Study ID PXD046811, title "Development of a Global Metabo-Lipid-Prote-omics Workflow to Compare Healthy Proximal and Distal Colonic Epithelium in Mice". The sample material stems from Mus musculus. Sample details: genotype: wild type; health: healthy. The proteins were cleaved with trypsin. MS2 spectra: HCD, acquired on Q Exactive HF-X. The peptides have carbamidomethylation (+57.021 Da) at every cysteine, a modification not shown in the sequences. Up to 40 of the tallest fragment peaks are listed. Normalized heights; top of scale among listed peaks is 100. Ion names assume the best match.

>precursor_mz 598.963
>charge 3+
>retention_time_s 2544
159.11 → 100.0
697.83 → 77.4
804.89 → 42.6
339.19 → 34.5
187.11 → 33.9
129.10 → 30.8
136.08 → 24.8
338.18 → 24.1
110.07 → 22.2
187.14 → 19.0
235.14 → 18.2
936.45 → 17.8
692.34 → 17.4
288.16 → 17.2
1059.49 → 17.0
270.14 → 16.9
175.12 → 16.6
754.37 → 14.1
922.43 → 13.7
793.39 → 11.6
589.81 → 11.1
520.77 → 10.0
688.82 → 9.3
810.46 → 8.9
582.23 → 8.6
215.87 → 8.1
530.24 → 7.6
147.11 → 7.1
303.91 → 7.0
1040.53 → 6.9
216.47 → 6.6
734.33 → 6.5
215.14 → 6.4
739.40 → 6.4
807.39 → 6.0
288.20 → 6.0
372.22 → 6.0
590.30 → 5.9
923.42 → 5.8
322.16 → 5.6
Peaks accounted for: y1 175.12; y5 692.34; y6 793.39; y7 922.43; y8 1059.49; y8++ 530.24; y11++ 697.83; y12++ 754.37; y13++ 804.89; b2 187.11; b3 288.16; y11-H2O++ 688.82; b3-H2O 270.14; a2 159.11; int(TL-CO) 187.14; int(TL) 215.14; imm(H) 110.07; imm(Y) 136.08
Call: SVTLPTHHETPEYQR
Match probability: 99%
Next best: n/a
Modifications: none
Elemental formula: C78H119N23O26
Calculated mass: 1793.8697 Da
Backbone bonds with an ion: 8 of 14
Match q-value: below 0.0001
Protein match: Acyl-coenzyme A thioesterase 11 (Acot11, Q8VHQ9)
Organism: Mus musculus
Order not shown by the fragments: S1-V2, P5-H7, P11-Q14